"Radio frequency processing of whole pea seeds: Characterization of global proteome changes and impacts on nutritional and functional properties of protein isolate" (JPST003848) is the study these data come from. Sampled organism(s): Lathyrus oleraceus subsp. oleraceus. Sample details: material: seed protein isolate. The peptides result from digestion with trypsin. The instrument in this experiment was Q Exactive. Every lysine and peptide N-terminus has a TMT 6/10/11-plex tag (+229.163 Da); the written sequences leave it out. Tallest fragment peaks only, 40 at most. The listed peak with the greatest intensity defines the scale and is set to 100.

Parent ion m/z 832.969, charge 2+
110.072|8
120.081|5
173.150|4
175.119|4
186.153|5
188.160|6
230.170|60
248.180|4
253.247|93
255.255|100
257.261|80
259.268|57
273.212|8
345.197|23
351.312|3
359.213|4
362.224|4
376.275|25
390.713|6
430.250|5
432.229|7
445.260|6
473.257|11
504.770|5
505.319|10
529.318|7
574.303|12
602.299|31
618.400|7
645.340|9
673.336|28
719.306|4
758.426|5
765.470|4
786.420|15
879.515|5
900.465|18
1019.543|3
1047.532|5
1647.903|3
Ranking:
  DQEAINFLEK, 99%
PTMs: only the fixed ones
Molecular formula: C69[13C]8H123N15[15N]2O23
Share of listed intensity explained: 41%
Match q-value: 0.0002
Neutral mass: 1663.923 Da
Assigned peaks: 376.275 is y1, 505.319 is y2, 618.400 is y3, 765.470 is y4, 879.515 is y5, 345.197 is b1, 473.257 is b2, 602.299 is b3, 673.336 is b4, 786.420 is b5, 900.465 is b6, 1047.532 is b7, 445.260 is a2, 574.303 is a3, 645.340 is a4, 758.426 is a5, 1019.543 is a7, 120.081 is Imm-F, 230.170 is whole tag